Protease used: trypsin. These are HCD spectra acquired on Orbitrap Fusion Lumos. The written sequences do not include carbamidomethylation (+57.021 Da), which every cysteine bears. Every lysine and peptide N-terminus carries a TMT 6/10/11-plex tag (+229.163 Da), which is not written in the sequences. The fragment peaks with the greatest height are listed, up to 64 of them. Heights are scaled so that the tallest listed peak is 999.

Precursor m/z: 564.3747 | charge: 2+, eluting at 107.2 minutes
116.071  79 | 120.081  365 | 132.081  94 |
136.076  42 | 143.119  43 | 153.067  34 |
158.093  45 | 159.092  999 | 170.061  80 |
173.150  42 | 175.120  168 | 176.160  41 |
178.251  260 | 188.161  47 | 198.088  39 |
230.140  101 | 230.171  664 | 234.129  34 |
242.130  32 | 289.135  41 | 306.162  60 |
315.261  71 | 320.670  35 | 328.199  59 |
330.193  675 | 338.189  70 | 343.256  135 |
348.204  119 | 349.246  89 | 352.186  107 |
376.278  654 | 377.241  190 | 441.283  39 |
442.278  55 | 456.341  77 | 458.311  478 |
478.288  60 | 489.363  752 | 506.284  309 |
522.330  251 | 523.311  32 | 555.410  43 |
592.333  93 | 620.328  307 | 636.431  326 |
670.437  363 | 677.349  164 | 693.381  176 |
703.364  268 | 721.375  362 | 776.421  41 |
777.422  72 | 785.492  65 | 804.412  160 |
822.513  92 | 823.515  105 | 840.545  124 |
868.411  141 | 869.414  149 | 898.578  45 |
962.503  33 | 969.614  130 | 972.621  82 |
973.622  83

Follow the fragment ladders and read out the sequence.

The precursor m/z of 564.3747 at charge 2+ translates to a neutral mass of 1126.735 Da.

y series, reading in from the C-terminus, initial value water plus a proton (19.018):
y1 175.120: +156.102 = R
y? 458.311: +283.191 = a gap, left open
y? 785.492: +327.181 = a gap, left open
Remaining mass between the last y ion and MH+: 342.25 = L/I with the terminal +229.16

b series | from N-terminus | start H+ (1.007):
b1 343.256: +342.249 = L/I with the terminal +229.16
b2 456.341: +113.085 = L/I
b3 555.410: +99.069 = V
b4 670.437: +115.027 = D
b6 840.545: +170.108 = possibly A + V, or G + L/I (order not shown)
Spacing between the final b ion and MH+ minus water: 269.19 = possibly L/I + R (order not shown)

b 840.545 plus y 175.120 differs from the neutral mass plus two protons by 113.08 = L/I

That gives LLVD[gap 170.108]LR; these steps do not settle the rest. Read L as L or I.

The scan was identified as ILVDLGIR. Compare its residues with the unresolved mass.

- LG: calculated 170.106, observed 170.108
Its calculated mass is 1126.728 Da, and the precursor gives 1126.735.

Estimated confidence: near certain
Fragment ions: 158.093: y1-NH3+, 175.120: y1+, 230.171: tag ion, 315.261: a1+, 328.199: y3-NH3+, 343.256: b1+, 441.283: y4-NH3+, 456.341: b2+, 458.311: y4+, 555.410: b3+, 670.437: b4+, 785.492: y7+, 840.545: b6+